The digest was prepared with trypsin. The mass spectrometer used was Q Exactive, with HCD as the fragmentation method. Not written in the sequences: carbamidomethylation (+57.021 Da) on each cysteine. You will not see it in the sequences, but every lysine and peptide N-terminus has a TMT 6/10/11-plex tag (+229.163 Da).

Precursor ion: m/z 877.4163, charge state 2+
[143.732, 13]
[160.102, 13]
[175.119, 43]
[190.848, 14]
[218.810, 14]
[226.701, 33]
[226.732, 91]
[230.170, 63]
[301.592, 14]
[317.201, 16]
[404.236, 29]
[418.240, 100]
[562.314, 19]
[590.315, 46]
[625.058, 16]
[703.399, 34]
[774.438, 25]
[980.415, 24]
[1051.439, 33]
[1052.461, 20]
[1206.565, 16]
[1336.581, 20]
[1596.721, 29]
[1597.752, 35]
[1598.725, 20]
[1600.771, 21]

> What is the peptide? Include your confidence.
1) SSWIATGCEDGSVR (prob. 99%)

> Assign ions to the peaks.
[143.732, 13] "?"
[160.102, 13] "?"
[175.119, 43] "y1"
[190.848, 14] "?"
[218.810, 14] "?"
[226.701, 33] "?"
[226.732, 91] "?"
[230.170, 63] "intact tag"
[301.592, 14] "?"
[317.201, 16] "b1"
[404.236, 29] "b2"
[418.240, 100] "y4"
[562.314, 19] "a3"
[590.315, 46] "b3"
[625.058, 16] "?"
[703.399, 34] "b4"
[774.438, 25] "b5"
[980.415, 24] "y9"
[1051.439, 33] "y10"
[1052.461, 20] "?"
[1206.565, 16] "?"
[1336.581, 20] "b10"
[1596.721, 29] "?"
[1597.752, 35] "?"
[1598.725, 20] "?"
[1600.771, 21] "?"

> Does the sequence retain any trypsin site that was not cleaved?
No site was missed.